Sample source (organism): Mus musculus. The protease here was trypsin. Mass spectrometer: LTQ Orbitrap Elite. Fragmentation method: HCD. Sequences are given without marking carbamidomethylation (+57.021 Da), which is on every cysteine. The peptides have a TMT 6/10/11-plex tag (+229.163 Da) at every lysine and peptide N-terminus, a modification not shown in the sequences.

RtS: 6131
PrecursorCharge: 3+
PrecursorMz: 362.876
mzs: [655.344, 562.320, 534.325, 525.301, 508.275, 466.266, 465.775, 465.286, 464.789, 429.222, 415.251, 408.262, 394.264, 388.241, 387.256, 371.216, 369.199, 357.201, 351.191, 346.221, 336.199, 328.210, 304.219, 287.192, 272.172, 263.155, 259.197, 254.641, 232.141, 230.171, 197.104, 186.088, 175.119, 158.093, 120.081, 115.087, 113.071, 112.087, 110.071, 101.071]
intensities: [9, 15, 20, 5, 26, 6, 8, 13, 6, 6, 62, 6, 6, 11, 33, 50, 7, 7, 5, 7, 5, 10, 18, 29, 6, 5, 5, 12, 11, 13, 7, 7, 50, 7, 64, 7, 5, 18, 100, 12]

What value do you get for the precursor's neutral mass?
1085.606 Da, where the mass equals 3 times (m/z − 1.00728).

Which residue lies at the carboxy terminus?
R, that is, arginine.

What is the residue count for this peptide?
7 residues.

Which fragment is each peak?
175.119 is y1 +R | 388.241 is y3 +GR | 525.301 is y4 +H | 263.155 is y4²⁺ | 287.192 is b1 +G | 415.251 is b2 +Q | 562.320 is b3 +F | 158.093 is y1-NH3 | 371.216 is y3-NH3 | 508.275 is y4-NH3 | 254.641 is y4-NH3²⁺ | 655.344 is y5-NH3 | 259.197 is a1 | 387.256 is a2 | 534.325 is a3 | 357.201 is prec-NH3³⁺ | 351.191 is internal HGR | 101.071 is immonium Q | 110.071 is immonium H | 112.087 is immonium R-NH3 | 120.081 is immonium F | 230.171 is tag ion

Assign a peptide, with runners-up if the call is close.
GQFHGRR (0.98)

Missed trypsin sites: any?
1, located after R6.